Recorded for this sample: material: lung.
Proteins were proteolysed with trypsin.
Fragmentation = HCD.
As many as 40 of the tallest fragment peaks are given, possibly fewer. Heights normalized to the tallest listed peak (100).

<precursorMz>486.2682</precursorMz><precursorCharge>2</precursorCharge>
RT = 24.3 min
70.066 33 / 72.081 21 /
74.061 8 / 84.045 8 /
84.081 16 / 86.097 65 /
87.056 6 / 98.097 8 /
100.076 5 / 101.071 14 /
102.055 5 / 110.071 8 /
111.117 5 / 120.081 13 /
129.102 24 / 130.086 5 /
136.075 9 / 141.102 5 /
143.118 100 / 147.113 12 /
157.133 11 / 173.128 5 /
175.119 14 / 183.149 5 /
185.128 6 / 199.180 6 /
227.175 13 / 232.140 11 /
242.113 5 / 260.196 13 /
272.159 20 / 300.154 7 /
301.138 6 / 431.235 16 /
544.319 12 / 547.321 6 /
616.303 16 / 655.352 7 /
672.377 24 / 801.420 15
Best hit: [Carbamidomethyl]-LEQLGAQR [fairly high]
PTMs: carbamidomethylation on the N-terminus | Formula: C40H70N14O14 | Share of listed intensity explained: 52% | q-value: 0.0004
Fragment matches:
84.05  immonium E-18
86.10  immonium L/I
101.07  immonium Q
102.06  immonium E
143.12  a1
175.12  y1
272.16  a2
300.15  b2
431.24  y4
544.32  y5
655.35  y6-17
672.38  y6
801.42  y7